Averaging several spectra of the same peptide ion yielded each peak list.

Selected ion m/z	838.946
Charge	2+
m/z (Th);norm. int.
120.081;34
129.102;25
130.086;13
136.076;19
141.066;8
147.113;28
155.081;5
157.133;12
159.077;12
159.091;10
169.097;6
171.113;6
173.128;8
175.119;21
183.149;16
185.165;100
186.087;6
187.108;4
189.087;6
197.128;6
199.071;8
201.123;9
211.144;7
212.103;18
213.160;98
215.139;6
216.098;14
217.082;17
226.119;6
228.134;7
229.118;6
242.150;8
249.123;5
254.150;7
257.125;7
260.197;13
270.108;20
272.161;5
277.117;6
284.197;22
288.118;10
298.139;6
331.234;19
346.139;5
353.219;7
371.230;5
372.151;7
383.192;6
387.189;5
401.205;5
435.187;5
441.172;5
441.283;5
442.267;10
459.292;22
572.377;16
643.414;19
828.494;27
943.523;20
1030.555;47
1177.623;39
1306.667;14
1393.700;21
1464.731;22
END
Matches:
1) VLASEFSDGQALQALK - 99%
Backbone bonds with an ion: 13 of 15
Source protein: Bifunctional aldehyde-alcohol dehydrogenase AdhE (adhE, P0A9Q7)
Location: 665-680
Protein's organism: Escherichia coli
Fragment matches: 120.081 [imm. F]; 129.102 [y1-18]; 130.086 [y1-17]; 141.066 [int AS-18]; 147.113 [y1]; 159.077 [int AS]; 185.165 [a2]; 186.087 [int GQ]; 189.087 [int SE-28]; 199.071 [int SE-18]; 213.160 [b2]; 217.082 [int SE]; 242.150 [int LQ]; 249.123 [int EF-28]; 254.150 [int LAS-18]; 257.125 [int GQA]; 260.197 [y2]; 270.108 [int ASE-18]; 272.161 [int LAS]; 277.117 [int EF]; 284.197 [b3]; 288.118 [int ASE]; 331.234 [y3]; 353.219 [b4-18]; 371.230 [b4]; 372.151 [int DGQA]; 401.205 [int LASE]; 435.187 [int ASEF]; 441.283 [y4-18]; 442.267 [y4-17]; 459.292 [y4]; 572.377 [y5]; 643.414 [y6]; 828.494 [y8]; 943.523 [y9]; 1030.555 [y10]; 1177.623 [y11]; 1306.667 [y12]; 1393.700 [y13]; 1464.731 [y14]

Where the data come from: The sample was sourced from Escherichia coli. Frag. method: HCD.